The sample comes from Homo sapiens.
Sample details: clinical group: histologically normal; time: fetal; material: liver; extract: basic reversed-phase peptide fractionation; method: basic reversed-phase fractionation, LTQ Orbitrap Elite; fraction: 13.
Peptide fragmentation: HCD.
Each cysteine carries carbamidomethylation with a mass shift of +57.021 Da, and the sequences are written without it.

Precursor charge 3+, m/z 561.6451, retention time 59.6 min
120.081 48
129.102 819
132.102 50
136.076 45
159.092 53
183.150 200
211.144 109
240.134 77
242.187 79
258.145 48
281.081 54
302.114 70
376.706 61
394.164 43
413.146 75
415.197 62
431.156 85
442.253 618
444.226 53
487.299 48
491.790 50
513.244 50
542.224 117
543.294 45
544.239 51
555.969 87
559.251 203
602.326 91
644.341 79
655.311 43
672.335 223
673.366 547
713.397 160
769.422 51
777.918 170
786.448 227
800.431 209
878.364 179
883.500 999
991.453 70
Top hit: KEWDLKPIADRAQI
Probability: 99%
PTMs: none
Formula: C76H123N21O22
Error: -1.0 ppm
Explained intensity: 78%
Protein match: Delta-1-pyrroline-5-carboxylate dehydrogenase, mitochondrial (ALDH4A1, P30038)
Organism: Homo sapiens
Precursor neutral mass: 1681.913 Da
Order not fixed by the main ion series: R11-Q13
Fragment annotation: 132.10 [y1] | 159.09 [immonium W] | 183.15 [int. PI-CO] | 211.14 [int. PI] | 240.13 [b2-H2O] | 242.19 [int. LK] | 258.15 [b2] | 302.11 [int. WD] | 413.15 [int. EWD-H2O] | 415.20 [int. WDL] | 431.16 [int. EWD] | 442.25 [y8(2+)] | 444.23 [b3] | 487.30 [y4] | 542.22 [b4-NH3] | 543.29 [int. WDLK] | 544.24 [int. EWDL] | 555.97 [p-NH3(3+)] | 559.25 [b4] | 602.33 [y5] | 644.34 [a5] | 655.31 [b5-NH3] | 672.34 [b5] | 673.37 [y6] | 713.40 [y12(2+)] | 769.42 [y7-NH3] | 777.92 [y13(2+)] | 786.45 [y7] | 800.43 [b6] | 883.50 [y8]